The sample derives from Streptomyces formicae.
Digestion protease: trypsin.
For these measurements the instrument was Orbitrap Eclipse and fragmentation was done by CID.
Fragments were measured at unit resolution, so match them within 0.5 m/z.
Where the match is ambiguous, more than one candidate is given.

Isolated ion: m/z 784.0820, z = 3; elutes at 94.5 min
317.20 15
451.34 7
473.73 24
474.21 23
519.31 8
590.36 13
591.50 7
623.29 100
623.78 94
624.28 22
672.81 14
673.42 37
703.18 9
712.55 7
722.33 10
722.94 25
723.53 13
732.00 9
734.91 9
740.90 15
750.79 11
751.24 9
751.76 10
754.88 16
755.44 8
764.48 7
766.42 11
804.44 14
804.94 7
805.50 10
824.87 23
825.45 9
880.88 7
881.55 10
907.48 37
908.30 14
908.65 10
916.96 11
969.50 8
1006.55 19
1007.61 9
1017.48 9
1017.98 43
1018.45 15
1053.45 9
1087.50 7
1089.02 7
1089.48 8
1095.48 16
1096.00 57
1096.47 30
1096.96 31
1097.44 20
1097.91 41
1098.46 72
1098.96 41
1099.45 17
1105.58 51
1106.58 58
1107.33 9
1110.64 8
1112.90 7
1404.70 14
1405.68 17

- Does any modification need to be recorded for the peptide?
  Yes; a TMTpro tag on the N-terminus.

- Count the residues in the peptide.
  The peptide is 20 residues long.

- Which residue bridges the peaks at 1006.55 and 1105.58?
  gap=99.03; residue=valine (V); residue mass=99.07

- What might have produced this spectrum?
  #1 [+304.2071]-SGRPEDIADVVGFLASDAAR (firm)

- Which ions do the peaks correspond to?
  y3+ (317.20); y5+ (519.31); y6+ (590.36); y9+ (907.48); y10+ (1006.55); y11+ (1105.58); y14+ (1404.70); b6++ (473.73); b9++ (623.29); b10++ (672.81); b11++ (722.33); b12++ (750.79); b14++ (880.88); b15++ (916.96); b17++ (1017.98); b18++ (1053.45); b19++ (1089.02); y11-H2O+ (1087.50); y14++ or y7+ (703.18); y16++ or b13++ (824.87); y6+ isotope (591.50); y9+ isotope (908.30); y10+ isotope (1007.61)

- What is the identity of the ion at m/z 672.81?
  What appears at m/z 672.81 is b10++, namely the first 10 residues (SGRPEDIADV), charge 2+.

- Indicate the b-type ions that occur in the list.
  b6, b9, b10, b11, b12, b14, b15, b17, b18 and b19.